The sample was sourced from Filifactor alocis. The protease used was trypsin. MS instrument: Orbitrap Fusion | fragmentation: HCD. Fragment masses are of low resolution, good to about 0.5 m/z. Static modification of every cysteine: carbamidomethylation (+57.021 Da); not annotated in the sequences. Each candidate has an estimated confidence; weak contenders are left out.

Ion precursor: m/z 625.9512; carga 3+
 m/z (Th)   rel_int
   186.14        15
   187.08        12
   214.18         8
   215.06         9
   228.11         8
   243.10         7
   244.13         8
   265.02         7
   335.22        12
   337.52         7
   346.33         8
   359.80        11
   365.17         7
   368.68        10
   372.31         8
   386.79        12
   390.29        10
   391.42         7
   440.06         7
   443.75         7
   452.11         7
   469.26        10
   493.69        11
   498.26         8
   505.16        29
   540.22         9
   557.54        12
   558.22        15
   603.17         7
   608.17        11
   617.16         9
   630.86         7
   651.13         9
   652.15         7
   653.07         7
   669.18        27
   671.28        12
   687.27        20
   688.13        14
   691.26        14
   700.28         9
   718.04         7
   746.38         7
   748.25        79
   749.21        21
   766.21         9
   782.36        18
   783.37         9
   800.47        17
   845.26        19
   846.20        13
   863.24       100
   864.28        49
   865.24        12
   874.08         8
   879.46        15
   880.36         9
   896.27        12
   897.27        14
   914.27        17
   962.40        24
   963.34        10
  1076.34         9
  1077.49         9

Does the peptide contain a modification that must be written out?
No, none.

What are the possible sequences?
- ENKGEEINVDGWDNEK 0.99

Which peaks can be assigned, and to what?
y3 +NEK (390.29), y4 +D (505.16), y5 +W (691.26), y5++ (346.33), y6 +G (748.25), y7 +D (863.24), y8 +V (962.40), y9 +N (1076.34), y15++ (874.08), b2 +EN (244.13), b4++ +KG (215.06), b5 +E (558.22), b6 +E (687.27), y7-H2O (845.26), b5-H2O (540.22), b6-H2O (669.18), b7-H2O (782.36), b9-H2O++ (498.26), y6 isotope (749.21), b7-H2O isotope (783.37), y7 isotope (864.28), y8 isotope (963.34)

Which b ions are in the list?
b2, b4, b5 and b6.

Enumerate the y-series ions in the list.
y3, y4, y5, y6, y7, y8, y9 and y15.